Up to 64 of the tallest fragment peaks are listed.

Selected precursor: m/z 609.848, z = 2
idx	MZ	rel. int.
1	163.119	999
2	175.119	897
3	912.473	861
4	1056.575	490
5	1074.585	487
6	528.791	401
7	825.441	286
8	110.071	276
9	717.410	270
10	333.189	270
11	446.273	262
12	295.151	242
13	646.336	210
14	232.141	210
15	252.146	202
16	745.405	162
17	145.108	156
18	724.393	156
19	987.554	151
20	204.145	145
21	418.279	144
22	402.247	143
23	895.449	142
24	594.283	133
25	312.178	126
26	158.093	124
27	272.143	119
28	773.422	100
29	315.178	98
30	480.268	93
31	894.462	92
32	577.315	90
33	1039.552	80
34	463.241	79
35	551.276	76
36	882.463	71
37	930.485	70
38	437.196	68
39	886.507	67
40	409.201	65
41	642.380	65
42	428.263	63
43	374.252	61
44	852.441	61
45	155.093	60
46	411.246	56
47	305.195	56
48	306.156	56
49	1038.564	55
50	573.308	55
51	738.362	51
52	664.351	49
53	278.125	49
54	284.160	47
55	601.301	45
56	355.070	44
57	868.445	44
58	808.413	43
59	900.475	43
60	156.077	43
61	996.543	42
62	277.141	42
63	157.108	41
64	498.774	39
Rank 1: [iTRAQ4plex]-STLSNQLVGR (0.99)
Modifications: an iTRAQ 4-plex tag on the N-terminus; Molecular formula: C48[13C]3H91N16[15N]O17; Calculated monoisotopic mass: 1217.6850 Da; Matched intensity: 27%; Measured neutral mass: 1217.681 Da; Stretches of unproven order: S4-V8
Peak annotations: 175.119: y1; 333.189: b2; 446.273: b3; 232.141: b1; 145.108: intact tag; 987.554: b8; 204.145: a1; 418.279: a3; 158.093: y1-NH3; 773.422: y7; 315.178: b2-H2O; 886.507: y8; 428.263: b3-H2O; 305.195: a2; 157.108: y1-H2O

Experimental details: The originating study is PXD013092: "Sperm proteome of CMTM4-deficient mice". The sample was obtained from Mus musculus. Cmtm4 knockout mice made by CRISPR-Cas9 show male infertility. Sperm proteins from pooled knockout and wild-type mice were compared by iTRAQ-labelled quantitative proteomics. Experimental condition: material: sperm; itraq mix: Cmtm4 knockout and wild type. Proteins were digested with trypsin. Instrument | Q Exactive.